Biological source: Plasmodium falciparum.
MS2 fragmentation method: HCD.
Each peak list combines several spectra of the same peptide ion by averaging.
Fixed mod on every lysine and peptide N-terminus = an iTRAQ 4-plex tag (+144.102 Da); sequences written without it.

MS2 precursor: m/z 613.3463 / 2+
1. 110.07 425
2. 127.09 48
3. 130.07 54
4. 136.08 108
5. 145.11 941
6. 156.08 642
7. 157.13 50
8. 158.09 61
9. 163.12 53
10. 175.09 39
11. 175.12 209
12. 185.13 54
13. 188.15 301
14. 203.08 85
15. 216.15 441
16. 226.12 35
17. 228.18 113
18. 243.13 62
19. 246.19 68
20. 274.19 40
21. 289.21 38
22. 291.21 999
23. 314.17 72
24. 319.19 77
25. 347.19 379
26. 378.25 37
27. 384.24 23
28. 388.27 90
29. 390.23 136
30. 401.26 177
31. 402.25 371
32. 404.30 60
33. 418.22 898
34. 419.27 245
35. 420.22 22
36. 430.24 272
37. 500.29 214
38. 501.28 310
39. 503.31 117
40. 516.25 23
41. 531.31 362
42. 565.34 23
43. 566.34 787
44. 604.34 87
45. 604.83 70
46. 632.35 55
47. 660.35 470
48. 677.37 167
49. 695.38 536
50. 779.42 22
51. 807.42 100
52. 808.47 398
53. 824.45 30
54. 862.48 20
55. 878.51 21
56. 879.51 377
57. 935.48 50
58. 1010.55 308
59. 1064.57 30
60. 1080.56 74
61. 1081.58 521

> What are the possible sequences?
AMALEFQK
Assignment confidence: 99%

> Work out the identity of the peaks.
145.11 [whole tag], 157.13 [AL-CO internal], 175.09 [MA-CO internal], 185.13 [AL internal], 188.15 [a1], 203.08 [MA internal], 216.15 [b1], 243.13 [LE internal], 274.19 [y1-NH3], 291.21 [y1], 314.17 [ALE internal], 319.19 [a2], 347.19 [b2], 390.23 [a3], 401.26 [y2-H2O], 402.25 [y2-NH3], 418.22 [b3], 419.27 [y2], 503.31 [a4], 531.31 [b4], 566.34 [y3], 604.34 [parent-H2O²⁺], 604.83 [parent-NH3²⁺], 632.35 [a5], 660.35 [b5], 677.37 [y4-H2O], 695.38 [y4], 779.42 [a6], 807.42 [b6], 808.47 [y5], 862.48 [y6-NH3], 879.51 [y6], 935.48 [b7], 1010.55 [y7]